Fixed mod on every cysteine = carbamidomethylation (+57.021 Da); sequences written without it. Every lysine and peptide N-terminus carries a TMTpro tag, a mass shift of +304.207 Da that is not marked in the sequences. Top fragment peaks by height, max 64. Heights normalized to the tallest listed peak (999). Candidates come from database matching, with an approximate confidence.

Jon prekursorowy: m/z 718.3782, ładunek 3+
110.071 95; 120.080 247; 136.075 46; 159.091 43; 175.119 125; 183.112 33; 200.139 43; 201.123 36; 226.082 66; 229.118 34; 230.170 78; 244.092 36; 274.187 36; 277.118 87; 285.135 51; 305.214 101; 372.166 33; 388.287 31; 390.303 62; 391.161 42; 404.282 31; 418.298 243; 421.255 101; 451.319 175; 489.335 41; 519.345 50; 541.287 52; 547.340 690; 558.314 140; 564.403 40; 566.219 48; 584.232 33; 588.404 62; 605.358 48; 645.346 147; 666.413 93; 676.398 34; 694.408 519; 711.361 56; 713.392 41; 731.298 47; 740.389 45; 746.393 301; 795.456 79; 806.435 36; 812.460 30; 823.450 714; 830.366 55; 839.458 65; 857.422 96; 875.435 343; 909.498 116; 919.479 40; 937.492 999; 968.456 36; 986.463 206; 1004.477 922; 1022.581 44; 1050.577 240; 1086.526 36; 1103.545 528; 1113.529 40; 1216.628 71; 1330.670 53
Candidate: LEFENLVEETSHFVR [0.99]
Calculated monoisotopic mass: 2152.1125 Da
Precursor error: +0.1 ppm
Matched intensity: 87%
Bond coverage: 14 of 14
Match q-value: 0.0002
Source protein: Glypican-6 (Gpc6, Q9R087)
Protein's organism: Mus musculus
Neutral mass: 2152.113 Da
Order not fixed by the main ion series: none
Peak labels: 937.492 b5 | 1004.477 y8 | 823.450 b4 | 547.340 b2 | 1103.545 y9 | 694.408 b3 | 875.435 y7 | 746.393 y6 | 120.080 imm. F | 418.298 b1 | 1050.577 b6 | 986.463 y8-H2O | 645.346 y5 | 558.314 y4 | 175.119 y1 | 909.498 a5 | 305.214 intact tag | 421.255 y3 | 857.422 y7-H2O | 110.071 imm. H | 666.413 a3 | 277.118 int EF | 795.456 a4 | 1216.628 y10 | 226.082 int EN-H2O | 390.303 a1 | 1330.670 y11 | 541.287 y4-NH3 | 285.135 int HF | 519.345 a2 | 1022.581 a6 | 391.161 int FEN | 919.479 b5-H2O | 201.123 int VE-CO | 1086.526 y9-NH3 | 244.092 int EN | 274.187 y2 | 229.118 int VE | 676.398 b3-H2O | 372.166 int SHF

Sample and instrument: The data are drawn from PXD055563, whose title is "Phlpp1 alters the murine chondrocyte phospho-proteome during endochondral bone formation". Derived from Mus musculus. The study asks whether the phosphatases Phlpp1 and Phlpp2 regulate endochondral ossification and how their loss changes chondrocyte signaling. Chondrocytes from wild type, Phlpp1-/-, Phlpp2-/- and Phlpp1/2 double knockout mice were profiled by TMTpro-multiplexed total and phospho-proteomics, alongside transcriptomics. Experimental condition: material: chondrocytes; extract: total protein (unenriched); fraction: 01. The sample was digested using trypsin. Mass spectrometer: Orbitrap Fusion Lumos.